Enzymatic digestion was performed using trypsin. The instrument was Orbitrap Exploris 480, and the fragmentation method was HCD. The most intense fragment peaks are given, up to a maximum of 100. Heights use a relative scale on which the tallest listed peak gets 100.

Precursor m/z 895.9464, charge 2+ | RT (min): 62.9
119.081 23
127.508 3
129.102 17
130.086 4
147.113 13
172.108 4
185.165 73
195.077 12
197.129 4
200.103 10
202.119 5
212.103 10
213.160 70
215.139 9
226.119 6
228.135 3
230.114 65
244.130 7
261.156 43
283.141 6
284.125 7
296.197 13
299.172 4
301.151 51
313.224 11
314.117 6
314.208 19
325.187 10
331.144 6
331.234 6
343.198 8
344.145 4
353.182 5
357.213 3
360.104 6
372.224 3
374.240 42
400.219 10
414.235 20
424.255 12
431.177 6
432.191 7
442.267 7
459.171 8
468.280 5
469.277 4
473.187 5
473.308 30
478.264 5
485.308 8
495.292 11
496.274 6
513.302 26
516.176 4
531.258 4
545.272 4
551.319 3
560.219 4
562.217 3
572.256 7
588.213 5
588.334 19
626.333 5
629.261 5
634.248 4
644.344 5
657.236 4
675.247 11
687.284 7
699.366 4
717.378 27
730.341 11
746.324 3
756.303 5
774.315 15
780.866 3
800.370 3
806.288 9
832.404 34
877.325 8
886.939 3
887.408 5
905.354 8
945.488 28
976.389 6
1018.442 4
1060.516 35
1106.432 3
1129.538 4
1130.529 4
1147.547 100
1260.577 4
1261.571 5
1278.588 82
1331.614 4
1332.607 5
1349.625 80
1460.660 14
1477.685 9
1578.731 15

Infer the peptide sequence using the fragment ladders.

The precursor, m/z 895.9464 with charge state 2+, has neutral mass 1789.878 Da.

y ladder, starting at 19.018 for water plus a proton, read from the C-terminus:
y1 147.113: +128.095 = K
y2 261.156: +114.043 = N
y3 374.240: +113.084 = L/I
y4 473.308: +99.068 = V
y5 588.334: +115.026 = D
y6 717.378: +129.044 = E
y7 832.404: +115.026 = D
y8 945.488: +113.084 = L/I
y9 1060.516: +115.028 = D
y10 1147.547: +87.031 = S
y11 1278.588: +131.041 = M
y12 1349.625: +71.037 = A
y13 1477.685: +128.060 = Q
y14 1578.731: +101.046 = T
Gap between the last y ion and the whole peptide (MH+): 212.15 = maybe L/I + V; order not shown

b series, N-terminal end first, starting from the mass of a proton (1.007):
b2 213.160: +212.153 = maybe L/I + V; order not shown
b3 314.208: +101.048 = T
b4 442.267: +128.059 = Q
b5 513.302: +71.035 = A
b6 644.344: +131.042 = M

Sequence with mass gaps: [212.153]TQAMSDLDEDVLNK. Read L as L or I.

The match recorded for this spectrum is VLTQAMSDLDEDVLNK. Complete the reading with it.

Gap 212.153 -> VL (212.152)
Its calculated mass is 1789.877 Da, and the precursor gives 1789.878.

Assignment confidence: secure
Fragment annotation: 129.102 [y1-H2O]; 130.086 [y1-NH3]; 147.113 [y1]; 172.108 [internal-QA-CO]; 185.165 [a2]; 197.129 [internal-LT-H2O]; 200.103 [internal-QA]; 202.119 [internal-TQ-CO]; 212.103 [internal-TQ-H2O]; 213.160 [b2]; 215.139 [internal-LT]; 228.135 [internal-LN]; 230.114 [internal-TQ]; 244.130 [y2-NH3]; 261.156 [y2]; 283.141 [internal-TQA-H2O]; 296.197 [b3-H2O]; 301.151 [internal-TQA]; 314.208 [b3]; 325.187 [internal-LTQ-H2O]; 331.144 [internal-QAM]; 343.198 [internal-LTQ]; 344.145 [internal-DLD]; 357.213 [y3-NH3]; 360.104 [internal-DED]; 374.240 [y3]; 414.235 [internal-LTQA]; 424.255 [b4-H2O]; 431.177 [internal-SDLD]; 432.191 [internal-TQAM]; 442.267 [b4]; 459.171 [internal-DEDV]; 473.187 [internal-DLDE]; 473.308 [y4]; 485.308 [a5]; 495.292 [b5-H2O]; 496.274 [b5-NH3]; 513.302 [b5]; 588.334 [y5]; 626.333 [b6-H2O]; 644.344 [b6]; 699.366 [y6-H2O]; 717.378 [y6]; 730.341 [y13-H2O++]; 780.866 [y14-H2O++]; 832.404 [y7]; 886.939 [precursor-H2O++]; 945.488 [y8]; 1060.516 [y9]; 1129.538 [y10-H2O]; 1130.529 [y10-NH3]; 1147.547 [y10]; 1260.577 [y11-H2O]; 1261.571 [y11-NH3]; 1278.588 [y11]; 1331.614 [y12-H2O]; 1332.607 [y12-NH3]; 1349.625 [y12]; 1460.660 [y13-NH3]; 1477.685 [y13]; 1578.731 [y14]